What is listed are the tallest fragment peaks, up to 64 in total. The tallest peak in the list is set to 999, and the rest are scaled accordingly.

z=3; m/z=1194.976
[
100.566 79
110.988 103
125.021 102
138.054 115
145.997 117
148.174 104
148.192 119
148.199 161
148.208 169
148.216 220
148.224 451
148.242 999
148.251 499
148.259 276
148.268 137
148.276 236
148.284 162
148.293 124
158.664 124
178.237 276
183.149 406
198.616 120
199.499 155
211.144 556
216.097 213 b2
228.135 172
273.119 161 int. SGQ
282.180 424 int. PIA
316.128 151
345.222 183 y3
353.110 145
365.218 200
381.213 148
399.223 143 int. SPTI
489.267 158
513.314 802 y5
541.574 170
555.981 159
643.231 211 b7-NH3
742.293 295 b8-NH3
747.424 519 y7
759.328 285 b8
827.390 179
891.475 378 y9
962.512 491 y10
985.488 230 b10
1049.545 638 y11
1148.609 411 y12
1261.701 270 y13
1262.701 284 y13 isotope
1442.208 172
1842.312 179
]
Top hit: NTDGSGQVIIPIATSPTISEVQLLVSAGSPHPAIGR (90%)
Chemical formula: C156H260N44O52
Theoretical neutral mass: 3581.9053 Da
Intensity explained: 44%
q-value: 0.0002
Residues the ladder does not order: N1-T2, D3-V8, P11-L23, G28-S29, P30-H31, P32-A33, I34-R36

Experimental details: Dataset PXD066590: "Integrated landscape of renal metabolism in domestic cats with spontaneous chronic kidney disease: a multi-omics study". Origin (species): Felis catus. The sample: material: kidney cortex. Protein cleavage by trypsin. Acquisition instrument: Orbitrap Fusion Lumos.